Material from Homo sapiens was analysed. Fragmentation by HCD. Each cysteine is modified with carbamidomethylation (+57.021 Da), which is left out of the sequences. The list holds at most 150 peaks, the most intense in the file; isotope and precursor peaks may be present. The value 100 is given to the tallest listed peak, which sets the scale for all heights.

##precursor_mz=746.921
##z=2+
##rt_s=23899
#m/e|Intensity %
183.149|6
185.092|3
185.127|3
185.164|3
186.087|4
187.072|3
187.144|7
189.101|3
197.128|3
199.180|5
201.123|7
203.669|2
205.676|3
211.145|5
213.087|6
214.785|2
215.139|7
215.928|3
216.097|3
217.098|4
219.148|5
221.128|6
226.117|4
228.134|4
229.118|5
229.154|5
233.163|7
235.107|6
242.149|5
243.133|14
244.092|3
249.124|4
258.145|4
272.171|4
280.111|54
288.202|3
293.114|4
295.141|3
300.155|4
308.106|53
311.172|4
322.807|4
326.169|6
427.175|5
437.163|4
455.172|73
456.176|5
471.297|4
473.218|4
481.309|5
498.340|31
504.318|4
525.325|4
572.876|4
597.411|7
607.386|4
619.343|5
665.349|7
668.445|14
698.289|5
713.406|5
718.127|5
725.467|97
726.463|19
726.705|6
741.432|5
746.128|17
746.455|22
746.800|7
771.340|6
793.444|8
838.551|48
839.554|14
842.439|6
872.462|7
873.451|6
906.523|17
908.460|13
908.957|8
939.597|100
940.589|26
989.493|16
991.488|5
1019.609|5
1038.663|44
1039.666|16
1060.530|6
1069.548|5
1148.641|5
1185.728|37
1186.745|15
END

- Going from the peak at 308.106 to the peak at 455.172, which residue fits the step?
  The residue mass of phenylalanine (F) is 147.068, which matches the gap of 147.066.

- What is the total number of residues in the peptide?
  Length: 13 residues.

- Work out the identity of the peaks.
  - int(PI-CO), 183.149
- int(TL-CO), 187.144
- int(VP), 197.128
- int(VT), 201.123
- int(PI), 211.145
- int(TL), 215.139
- int(GAV), 228.134
- int(LGA), 242.149
- a2, 280.111
- y2, 288.202
- int(FF), 295.141
- b2, 308.106
- a3, 427.175
- b3-H2O, 437.163
- b3, 455.172
- b3 13C, 456.176
- y4-NH3, 481.309
- y4, 498.340
- y5, 597.411
- y6, 668.445
- y7, 725.467
- y8, 838.551
- y8 13C, 839.554
- y9, 939.597
- y10, 1038.663
- y10 13C, 1039.666
- y11, 1185.728

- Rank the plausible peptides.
  1. CFFVTLGAVPIIR - 99%

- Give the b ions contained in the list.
  b2 and b3.

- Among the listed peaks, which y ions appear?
  y2, y4, y5, y6, y7, y8, y9, y10 and y11.

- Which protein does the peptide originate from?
  Sec1 family domain-containing protein 1 (SCFD1, Q8WVM8), residues 199 to 211.

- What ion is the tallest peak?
  m/z 939.597 is y9: the last 9 residues (TLGAVPIIR), charge 1+.